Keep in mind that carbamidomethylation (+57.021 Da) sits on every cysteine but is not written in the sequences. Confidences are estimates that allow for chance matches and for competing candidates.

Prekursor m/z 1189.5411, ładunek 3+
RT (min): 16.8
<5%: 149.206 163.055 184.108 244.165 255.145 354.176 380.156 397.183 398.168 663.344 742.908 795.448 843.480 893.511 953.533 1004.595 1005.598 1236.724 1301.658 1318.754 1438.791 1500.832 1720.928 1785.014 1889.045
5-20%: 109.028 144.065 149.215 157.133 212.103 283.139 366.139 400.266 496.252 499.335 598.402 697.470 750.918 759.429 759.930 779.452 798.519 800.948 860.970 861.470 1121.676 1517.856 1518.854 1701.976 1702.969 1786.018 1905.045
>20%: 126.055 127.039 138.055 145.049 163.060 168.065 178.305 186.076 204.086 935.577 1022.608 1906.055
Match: IAPNAN[Glycan:HexNAc2Hex9]VSHTVVVRPK
Chance of being right: 0.90
PTMs: an N-glycan of composition HexNAc2Hex9 on N6 | Theoretical neutral mass: 3565.6027 Da | Explained intensity: 64% | Bonds covered: 10 of 15 | Source protein: Translocon-associated protein subunit beta (O3P69_018844, A0AAW0SSV8) | Species: Scylla paramamosain | Order not fixed by the main ion series: I1-A2, P3-N6, P15-K16
Annotated peaks: 138.055 = HexNAc fragment; 144.065 = HexNAc fragment; 157.133 = a2; 168.065 = HexNAc-2H2O; 184.108 = internal PN-CO; 186.076 = HexNAc-H2O; 204.086 = HexNAc; 212.103 = internal PN; 244.165 = y2; 283.139 = internal APN; 354.176 = internal APNA; 366.139 = HexHexNAc; 397.183 = internal PNAN; 400.266 = y3; 496.252 = internal PNANV; 499.335 = y4; 598.402 = y5; 663.344 = b7-NH3; 697.470 = y6; 750.918 = y14-NH3^2; 759.429 = y14^2; 759.930 = y14^2+i; 798.519 = y7; 935.577 = y8; 1004.595 = y9-H2O; 1005.598 = y9-H2O+i; 1022.608 = y9; 1121.676 = y10; 1500.832 = y14-NH3; 1517.856 = y14; 1518.854 = y14+i; 1701.976 = Y0; 1702.969 = Y0+i; 1905.045 = Y1; 1906.055 = Y1+i

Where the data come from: The sample was prepared from Scylla paramamosain. Protease for the digest: trypsin. The measurements used Orbitrap Fusion Lumos as the mass spectrometer and HCD for fragmentation.